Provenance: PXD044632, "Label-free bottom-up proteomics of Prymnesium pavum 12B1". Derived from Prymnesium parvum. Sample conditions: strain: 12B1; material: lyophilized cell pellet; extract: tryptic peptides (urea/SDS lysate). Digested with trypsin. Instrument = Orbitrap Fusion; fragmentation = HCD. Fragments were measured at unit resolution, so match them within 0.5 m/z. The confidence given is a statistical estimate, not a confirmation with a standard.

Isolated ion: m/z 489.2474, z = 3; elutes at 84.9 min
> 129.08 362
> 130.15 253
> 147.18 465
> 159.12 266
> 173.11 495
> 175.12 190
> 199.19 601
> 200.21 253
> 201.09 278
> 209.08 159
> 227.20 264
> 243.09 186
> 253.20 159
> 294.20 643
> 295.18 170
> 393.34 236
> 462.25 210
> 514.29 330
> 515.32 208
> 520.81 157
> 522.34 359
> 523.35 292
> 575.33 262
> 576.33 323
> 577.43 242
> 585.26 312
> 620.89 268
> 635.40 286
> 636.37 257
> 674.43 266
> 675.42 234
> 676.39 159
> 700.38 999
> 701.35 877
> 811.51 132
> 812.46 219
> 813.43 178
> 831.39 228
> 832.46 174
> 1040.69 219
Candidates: {"LREDADMLEVFK": "high"}
Mods: none | Theoretical neutral mass: 1464.7283 Da | Backbone bonds with an ion: 8 of 11 | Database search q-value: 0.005 | Protein match: Alternative oxidase (AB1Y20_011788, A0AB34IJH2) | Protein positions: 261-272 | Precursor neutral mass: 1464.720 Da | Residues whose order the peaks leave open: L1-D4
Marked peaks:
129.08,y1-H2O
147.18,y1
253.20,b2-NH3
294.20,y2
393.34,y3
514.29,b4
522.34,y4
585.26,b5
635.40,y5
700.38,b6
831.39,b7